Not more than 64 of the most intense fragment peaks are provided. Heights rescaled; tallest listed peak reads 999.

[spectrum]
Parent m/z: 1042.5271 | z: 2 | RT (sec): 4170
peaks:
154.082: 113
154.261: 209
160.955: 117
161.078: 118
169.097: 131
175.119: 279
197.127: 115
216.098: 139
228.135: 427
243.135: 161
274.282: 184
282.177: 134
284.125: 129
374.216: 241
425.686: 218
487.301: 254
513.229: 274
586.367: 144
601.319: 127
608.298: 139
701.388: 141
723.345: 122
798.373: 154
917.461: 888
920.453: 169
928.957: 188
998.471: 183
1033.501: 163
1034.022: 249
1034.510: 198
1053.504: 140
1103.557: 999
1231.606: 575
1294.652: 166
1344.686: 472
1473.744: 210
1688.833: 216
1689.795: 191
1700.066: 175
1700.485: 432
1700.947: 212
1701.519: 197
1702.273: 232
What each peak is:
175.12: y1 +R
374.22: y3 +AQ
487.30: y4 +L
586.37: y5 +V
701.39: y6 +D
917.46: y8 +SE
1103.56: y9 +W
1231.61: y10 +Q
1344.69: y11 +L
1473.74: y12 +E
1688.83: y14 +SQ
928.96: y16 2+ +PA
228.14: b2 +LN
920.45: y16-NH3 2+
1033.50: precursor-H2O 2+
1034.02: precursor-NH3 2+
169.10: int. PA
216.10: int. SQ
243.14: int. EL
513.23: int. PASQE
Candidates, best first: {"LNPASQELQWSEDVLAQR": "99%"}
Modified residues: none | Bonds covered: 12 of 17 | Protein's organism: Drosophila melanogaster | Observed mass: 2083.040 Da | Residues the ladder does not order: L1-N2, P3-A4, S5-Q6, S11-E12, A16-Q17

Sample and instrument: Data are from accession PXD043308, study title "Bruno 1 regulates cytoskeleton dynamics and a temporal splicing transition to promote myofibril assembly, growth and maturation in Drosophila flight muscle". The biological material was derived from Drosophila melanogaster. Experimental condition: material: flight muscle. The peptides result from digestion with trypsin. Instrument: Q Exactive HF (fragmentation by HCD).